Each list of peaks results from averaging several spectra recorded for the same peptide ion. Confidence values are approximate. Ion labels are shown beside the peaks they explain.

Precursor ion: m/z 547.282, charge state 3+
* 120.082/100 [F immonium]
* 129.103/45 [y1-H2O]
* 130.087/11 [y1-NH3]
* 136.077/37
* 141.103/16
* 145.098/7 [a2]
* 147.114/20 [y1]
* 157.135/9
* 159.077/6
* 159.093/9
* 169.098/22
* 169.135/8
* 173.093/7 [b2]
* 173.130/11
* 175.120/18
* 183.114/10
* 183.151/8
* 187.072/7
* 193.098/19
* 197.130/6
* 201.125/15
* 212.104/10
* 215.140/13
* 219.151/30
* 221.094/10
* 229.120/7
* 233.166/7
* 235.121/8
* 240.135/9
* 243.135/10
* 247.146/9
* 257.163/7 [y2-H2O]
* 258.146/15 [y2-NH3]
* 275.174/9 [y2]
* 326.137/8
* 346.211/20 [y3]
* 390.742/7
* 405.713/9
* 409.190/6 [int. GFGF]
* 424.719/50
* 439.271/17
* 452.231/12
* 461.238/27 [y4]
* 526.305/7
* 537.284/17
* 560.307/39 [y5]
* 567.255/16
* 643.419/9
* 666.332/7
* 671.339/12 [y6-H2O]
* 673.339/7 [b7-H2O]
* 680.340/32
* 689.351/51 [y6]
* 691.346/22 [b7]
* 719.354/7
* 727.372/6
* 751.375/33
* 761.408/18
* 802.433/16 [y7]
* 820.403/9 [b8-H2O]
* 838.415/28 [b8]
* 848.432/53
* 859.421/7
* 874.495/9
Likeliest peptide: ATEKGFGFLEVDAQK
Conf.: 0.99
Not ruled out: none
Mods: none; Calculated monoisotopic mass: 1638.8253 Da; Protein match: Exoribonuclease 2 (rnb, P30850); Location: 28-42; Residues the ladder does not order: A1-T2, E3-G7

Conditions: The sample originates from Escherichia coli. Note that fragmentation was by HCD.